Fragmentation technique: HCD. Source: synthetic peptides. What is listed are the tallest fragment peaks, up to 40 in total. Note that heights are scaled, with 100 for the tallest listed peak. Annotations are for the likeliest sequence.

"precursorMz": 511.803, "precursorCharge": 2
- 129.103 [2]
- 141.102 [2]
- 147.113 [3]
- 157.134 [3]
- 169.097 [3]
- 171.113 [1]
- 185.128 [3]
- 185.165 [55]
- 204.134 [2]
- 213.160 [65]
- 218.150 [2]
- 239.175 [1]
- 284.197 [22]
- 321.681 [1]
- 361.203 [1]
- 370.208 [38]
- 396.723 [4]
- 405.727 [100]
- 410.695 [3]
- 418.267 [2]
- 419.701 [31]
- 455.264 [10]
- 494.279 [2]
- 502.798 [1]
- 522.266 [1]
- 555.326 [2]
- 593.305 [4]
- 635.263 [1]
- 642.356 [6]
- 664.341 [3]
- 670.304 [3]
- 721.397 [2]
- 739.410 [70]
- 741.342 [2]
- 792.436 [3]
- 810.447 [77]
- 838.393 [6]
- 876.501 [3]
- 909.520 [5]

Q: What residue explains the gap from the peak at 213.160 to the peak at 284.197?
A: Gap: 71.037 | Match: alanine (A) | Residue mass: 71.037

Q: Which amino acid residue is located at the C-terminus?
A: K (lysine).

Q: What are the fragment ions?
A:
405.727	y(8)++
810.447	y(8)
739.410	y(7)
213.160	b(2)
185.165	a(2)
370.208	y(7)++
284.197	b(3)
455.264	y(9)++
642.356	y(6)
909.520	y(9)
593.305	int. PSHSLA
396.723	y(8)-H2O++
147.113	y(1)
792.436	y(8)-H2O
157.134	int. LA-CO
185.128	int. LA
169.097	int. AP
876.501	b(9)
555.326	y(5)
721.397	y(7)-H2O
418.267	y(4)
141.102	int. AP-CO
129.103	y(1)-H2O
218.150	y(2)
321.681	y(6)++
522.266	int. PSHSL
502.798	precursor-H2O++
171.113	int. VA
361.203	y(7)-H2O++

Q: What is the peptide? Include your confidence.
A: {"LVAPSHSLAK": 0.99}

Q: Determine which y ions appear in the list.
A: y1, y2, y4, y5, y6, y7, y8 and y9.

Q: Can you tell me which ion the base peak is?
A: m/z 405.727 is due to y(8)++, that is, the last 8 residues (APSHSLAK), charge 2+.

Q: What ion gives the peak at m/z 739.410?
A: The signal at m/z 739.410 corresponds to y(7), namely the last 7 residues (PSHSLAK), charge 1+.